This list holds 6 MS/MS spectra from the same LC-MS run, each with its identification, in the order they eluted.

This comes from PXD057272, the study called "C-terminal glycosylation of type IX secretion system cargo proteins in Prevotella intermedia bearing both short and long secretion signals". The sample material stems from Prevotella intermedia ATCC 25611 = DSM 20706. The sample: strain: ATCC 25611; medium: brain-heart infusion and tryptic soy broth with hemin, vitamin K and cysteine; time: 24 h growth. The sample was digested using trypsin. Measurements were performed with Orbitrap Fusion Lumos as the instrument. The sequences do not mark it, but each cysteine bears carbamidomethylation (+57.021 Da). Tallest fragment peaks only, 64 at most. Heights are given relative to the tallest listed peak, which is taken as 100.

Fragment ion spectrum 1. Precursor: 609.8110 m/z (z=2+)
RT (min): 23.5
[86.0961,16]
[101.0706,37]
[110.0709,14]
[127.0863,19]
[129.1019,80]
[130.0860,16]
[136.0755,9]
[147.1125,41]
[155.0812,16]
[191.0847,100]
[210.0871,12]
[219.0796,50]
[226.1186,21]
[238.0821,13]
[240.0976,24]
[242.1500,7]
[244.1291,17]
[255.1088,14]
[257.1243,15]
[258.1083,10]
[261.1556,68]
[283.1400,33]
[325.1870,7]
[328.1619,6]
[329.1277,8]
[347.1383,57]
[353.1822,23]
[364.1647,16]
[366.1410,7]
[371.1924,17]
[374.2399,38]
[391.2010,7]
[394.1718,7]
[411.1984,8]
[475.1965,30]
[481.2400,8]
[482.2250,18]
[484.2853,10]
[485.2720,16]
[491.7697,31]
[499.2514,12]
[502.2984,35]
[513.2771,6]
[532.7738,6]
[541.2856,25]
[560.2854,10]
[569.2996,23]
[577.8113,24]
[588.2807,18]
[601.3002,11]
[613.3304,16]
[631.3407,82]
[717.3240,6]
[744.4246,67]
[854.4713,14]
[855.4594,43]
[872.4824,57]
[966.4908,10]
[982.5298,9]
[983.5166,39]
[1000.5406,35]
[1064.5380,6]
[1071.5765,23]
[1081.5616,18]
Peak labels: 191.0847 [a2+]; 631.3407 [y5+]; 129.1019 [y1-H2O+]; 261.1556 [y2+]; 744.4246 [y6+]; 872.4824 [y7+]; 347.1383 [b3+]; 219.0796 [b2+]; 855.4594 [y7-NH3+]; 147.1125 [y1+]; 983.5166 [y8-NH3+]; 374.2399 [y3+]; 101.0706 [imm Q]; 1000.5406 [y8+]; 502.2984 [y4+]; 283.1400 [b3-CH4SO+]; 491.7697 [y8-H2O++]; 475.1965 [b4+]; 577.8113 [parent-CH4SO++]; 240.0976 [EQ-H2O internal]; 353.1822 [QIE-H2O internal]; 1071.5765 [y9+]; 588.2807 [b5+]; 371.1924 [QIE internal]; 244.1291 [y2-NH3+]; 130.0860 [y1-NH3+]; 613.3304 [y5-H2O+]; 155.0812 [b2-CH4SO+]; 485.2720 [y4-NH3+]; 86.0961 [imm L/I]; 257.1243 [QQ internal]; 854.4713 [y7-H2O+]; 499.2514 [QQIE internal]; 601.3002 [parent-NH3++]; 484.2853 [y4-H2O+]; 258.1083 [EQ internal]; 560.2854 [a5+]; 982.5298 [y8-H2O+]; 411.1984 [b4-CH4SO+]; 329.1277 [b3-H2O+]; 242.1500 [QI internal]; 717.3240 [b6+]; 328.1619 [AQQ internal]
Suggested sequence: M[Oxidation]AQQIEQLNK
Certainty: firm
Formula: C50H87N15O18S; Calculated mass: 1217.6074 Da

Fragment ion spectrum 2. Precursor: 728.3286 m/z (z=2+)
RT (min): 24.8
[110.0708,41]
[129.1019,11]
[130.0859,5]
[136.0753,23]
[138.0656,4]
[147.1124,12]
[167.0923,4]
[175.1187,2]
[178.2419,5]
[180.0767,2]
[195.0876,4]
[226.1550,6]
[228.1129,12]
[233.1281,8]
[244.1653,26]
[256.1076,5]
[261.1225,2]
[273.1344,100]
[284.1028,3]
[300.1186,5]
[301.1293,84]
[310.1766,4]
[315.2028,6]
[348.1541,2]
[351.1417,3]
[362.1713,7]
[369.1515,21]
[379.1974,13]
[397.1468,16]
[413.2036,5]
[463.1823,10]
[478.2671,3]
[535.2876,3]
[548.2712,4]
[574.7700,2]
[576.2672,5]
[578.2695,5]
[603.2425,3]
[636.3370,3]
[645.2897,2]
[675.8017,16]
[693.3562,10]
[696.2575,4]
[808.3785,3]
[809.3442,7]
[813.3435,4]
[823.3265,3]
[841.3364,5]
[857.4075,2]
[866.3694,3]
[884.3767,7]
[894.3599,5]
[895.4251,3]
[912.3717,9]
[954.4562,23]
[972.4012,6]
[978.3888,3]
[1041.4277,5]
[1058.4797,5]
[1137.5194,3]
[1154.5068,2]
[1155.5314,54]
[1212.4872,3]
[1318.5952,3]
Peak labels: 273.1344 [a2+]; 301.1293 [b2+]; 1155.5314 [y11+]; 110.0708 [imm H]; 244.1653 [y2+]; 136.0753 [imm Y]; 147.1124 [y1+]; 129.1019 [y1-H2O+]; 693.3562 [y7+]; 463.1823 [PYSD internal]; 233.1281 [YP-CO internal]; 226.1550 [y2-H2O+]; 315.2028 [y3+]; 578.2695 [y11++]; 130.0859 [y1-NH3+]; 1058.4797 [y10+]; 535.2876 [y5+]; 1137.5194 [y11-H2O+]; 978.3888 [b9+]; 1212.4872 [b11+]; 636.3370 [y6+]; 1318.5952 [y12+]; 808.3785 [y8+]; 478.2671 [y4+]; 261.1225 [YP internal]; 348.1541 [PYS internal]
Suggested sequence: HYPYSDGTGYAPK
Certainty: firm
Formula: C67H90N16O21; Calculated mass: 1454.6466 Da

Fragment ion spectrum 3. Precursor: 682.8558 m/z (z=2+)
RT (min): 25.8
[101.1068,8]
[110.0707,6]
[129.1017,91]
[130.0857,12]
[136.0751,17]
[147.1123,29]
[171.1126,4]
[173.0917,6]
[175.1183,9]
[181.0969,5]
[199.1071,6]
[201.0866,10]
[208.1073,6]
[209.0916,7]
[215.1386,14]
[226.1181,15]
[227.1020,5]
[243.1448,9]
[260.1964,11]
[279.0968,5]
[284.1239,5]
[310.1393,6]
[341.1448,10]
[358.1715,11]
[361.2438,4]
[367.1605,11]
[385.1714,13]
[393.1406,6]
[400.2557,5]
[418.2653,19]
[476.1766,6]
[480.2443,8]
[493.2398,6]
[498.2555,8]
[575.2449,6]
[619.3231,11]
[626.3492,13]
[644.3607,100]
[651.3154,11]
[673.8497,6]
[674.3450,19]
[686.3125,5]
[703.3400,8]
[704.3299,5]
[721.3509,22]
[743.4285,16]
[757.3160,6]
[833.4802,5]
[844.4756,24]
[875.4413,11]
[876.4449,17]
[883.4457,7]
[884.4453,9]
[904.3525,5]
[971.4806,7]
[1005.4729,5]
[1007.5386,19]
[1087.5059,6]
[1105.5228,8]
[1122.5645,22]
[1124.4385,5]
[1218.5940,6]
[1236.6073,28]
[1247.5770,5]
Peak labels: 644.3607 [y6+]; 129.1017 [y1-H2O+]; 147.1123 [y1+]; 1236.6073 [y11+]; 844.4756 [y8+]; 721.3509 [b6+]; 1122.5645 [y10+]; 1007.5386 [y9+]; 674.3450 [parent-NH3++]; 418.2653 [y4+]; 136.0751 [imm Y]; 743.4285 [y7+]; 226.1181 [b2-NH3+]; 215.1386 [TI internal]; 626.3492 [y6-H2O+]; 385.1714 [PEGT internal]; 130.0857 [y1-NH3+]; 358.1715 [b3+]; 260.1964 [y2+]; 341.1448 [b3-NH3+]; 243.1448 [b2+]; 703.3400 [b6-H2O+]; 1105.5228 [b10+]; 498.2555 [PEGTI internal]; 101.1068 [a1+]; 209.0916 [PE-H2O internal]; 1218.5940 [b11+]; 1087.5059 [b10-H2O+]; 199.1071 [PE-CO internal]; 673.8497 [parent-H2O++]; 393.1406 [NDY internal]; 400.2557 [y4-H2O+]; 227.1020 [PE internal]; 704.3299 [b6-NH3+]; 279.0968 [DY internal]; 284.1239 [PEG internal]; 361.2438 [y3+]
Suggested sequence: KNDYTVPEGTIK
Certainty: firm
Formula: C60H97N15O21; Calculated mass: 1363.6983 Da

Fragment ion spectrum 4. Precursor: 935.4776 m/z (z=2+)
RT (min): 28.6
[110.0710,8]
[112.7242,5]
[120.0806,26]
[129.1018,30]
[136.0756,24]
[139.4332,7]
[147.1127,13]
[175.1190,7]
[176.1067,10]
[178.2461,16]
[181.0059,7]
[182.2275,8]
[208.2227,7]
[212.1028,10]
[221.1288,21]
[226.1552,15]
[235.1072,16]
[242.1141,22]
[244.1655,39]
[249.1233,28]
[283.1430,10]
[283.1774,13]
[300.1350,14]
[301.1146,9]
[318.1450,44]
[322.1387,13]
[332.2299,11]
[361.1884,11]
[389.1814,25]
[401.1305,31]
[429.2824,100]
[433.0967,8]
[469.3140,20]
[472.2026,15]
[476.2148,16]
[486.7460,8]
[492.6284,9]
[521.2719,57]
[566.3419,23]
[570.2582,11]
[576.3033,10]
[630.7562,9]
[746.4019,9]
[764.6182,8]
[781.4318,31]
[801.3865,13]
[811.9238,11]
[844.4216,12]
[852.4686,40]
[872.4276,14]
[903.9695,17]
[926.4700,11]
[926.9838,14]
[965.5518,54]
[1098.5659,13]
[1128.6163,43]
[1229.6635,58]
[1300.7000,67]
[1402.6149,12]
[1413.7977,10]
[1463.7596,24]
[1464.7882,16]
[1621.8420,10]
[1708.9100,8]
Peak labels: 429.2824 [y4+]; 1300.7000 [y12+]; 1229.6635 [y11+]; 965.5518 [y9+]; 318.1450 [b3-H2O+]; 1128.6163 [y10+]; 852.4686 [y8+]; 781.4318 [y7+]; 129.1018 [y1-H2O+]; 249.1233 [b2+]; 120.0806 [imm F]; 389.1814 [b4-H2O+]; 1463.7596 [y13+]; 136.0756 [imm Y]; 566.3419 [y5+]; 221.1288 [a2+]; 235.1072 [AY internal]; 283.1774 [PGK internal]; 322.1387 [SAY internal]; 147.1127 [y1+]; 570.2582 [b5+]; 926.4700 [parent-H2O++]; 332.2299 [y3+]; 1621.8420 [y15+]; 110.0710 [imm H]
Suggested sequence: FTSAYATYIASQHPGKK
Certainty: firm
Formula: C86H128N22O25; Calculated mass: 1868.9421 Da

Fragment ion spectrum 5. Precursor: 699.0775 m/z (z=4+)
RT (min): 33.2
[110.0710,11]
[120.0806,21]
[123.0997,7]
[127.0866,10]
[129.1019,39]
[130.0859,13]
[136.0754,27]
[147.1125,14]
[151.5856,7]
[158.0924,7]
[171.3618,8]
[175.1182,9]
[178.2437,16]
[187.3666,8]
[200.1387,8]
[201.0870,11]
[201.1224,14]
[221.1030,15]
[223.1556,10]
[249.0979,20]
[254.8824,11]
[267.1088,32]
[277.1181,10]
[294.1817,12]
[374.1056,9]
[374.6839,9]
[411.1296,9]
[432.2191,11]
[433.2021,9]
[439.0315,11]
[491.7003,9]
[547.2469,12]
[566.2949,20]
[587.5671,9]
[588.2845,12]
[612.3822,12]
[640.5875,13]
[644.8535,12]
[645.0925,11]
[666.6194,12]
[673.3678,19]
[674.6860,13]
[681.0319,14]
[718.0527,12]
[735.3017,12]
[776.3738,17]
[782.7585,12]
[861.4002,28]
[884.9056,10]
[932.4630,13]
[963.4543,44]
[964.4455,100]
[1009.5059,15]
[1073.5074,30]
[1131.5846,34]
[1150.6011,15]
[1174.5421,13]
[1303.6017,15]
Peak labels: 1073.5074 [y8+]; 861.4002 [b8+]; 136.0754 [imm Y]; 120.0806 [imm F]; 776.3738 [y5+]; 1009.5059 [y8-CH4SO+]; 221.1030 [b4++]; 1303.6017 [y10+]; 1174.5421 [y9+]; 110.0710 [imm H]; 175.1182 [y1+]; 158.0924 [y1-NH3+]
Suggested sequence: VM[Oxidation]HGVYTGVQGPTFETPAEYKM[Oxidation]YR
Certainty: good
Formula: C125H185N31O38S2; Calculated mass: 2792.2938 Da

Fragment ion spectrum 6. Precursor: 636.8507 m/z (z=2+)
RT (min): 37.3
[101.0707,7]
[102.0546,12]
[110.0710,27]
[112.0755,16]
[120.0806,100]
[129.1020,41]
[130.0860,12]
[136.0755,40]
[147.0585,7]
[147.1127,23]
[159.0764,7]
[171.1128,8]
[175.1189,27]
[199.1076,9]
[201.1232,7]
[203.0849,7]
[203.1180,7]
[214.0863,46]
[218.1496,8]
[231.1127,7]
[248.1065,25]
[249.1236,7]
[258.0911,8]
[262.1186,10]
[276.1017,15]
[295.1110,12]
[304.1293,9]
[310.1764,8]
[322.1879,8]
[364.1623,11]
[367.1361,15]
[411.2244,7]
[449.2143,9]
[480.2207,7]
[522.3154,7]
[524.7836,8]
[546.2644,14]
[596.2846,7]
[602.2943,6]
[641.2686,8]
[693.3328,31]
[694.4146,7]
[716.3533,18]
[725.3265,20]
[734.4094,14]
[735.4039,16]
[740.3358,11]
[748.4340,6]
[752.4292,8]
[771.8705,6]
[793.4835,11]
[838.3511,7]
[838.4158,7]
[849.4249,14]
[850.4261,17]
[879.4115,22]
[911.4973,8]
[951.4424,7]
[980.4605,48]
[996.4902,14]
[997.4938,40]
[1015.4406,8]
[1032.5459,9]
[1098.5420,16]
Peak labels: 129.1020 [y1-H2O+]; 136.0755 [imm Y]; 110.0710 [imm H]; 147.1127 [y1+]; 367.1361 [b3+]; 130.0860 [y1-NH3+]; 793.4835 [y7+]; 310.1764 [y2+]; 522.3154 [y9++]; 411.2244 [y3+]; 694.4146 [y6+]; 480.2207 [b4+]
Suggested sequence: DNHLVGLITYK
Certainty: firm
Formula: C58H93N15O17; Calculated mass: 1271.6874 Da
Further peaks fit a co-eluting peptide: FM[Oxidation]TWFNQER [z=2] - 175.1189 [y1+]; 295.1110 [b2+]; 546.2644 [y4+]; 693.3328 [y5+]; 879.4115 [y6+]; 980.4605 [y7+]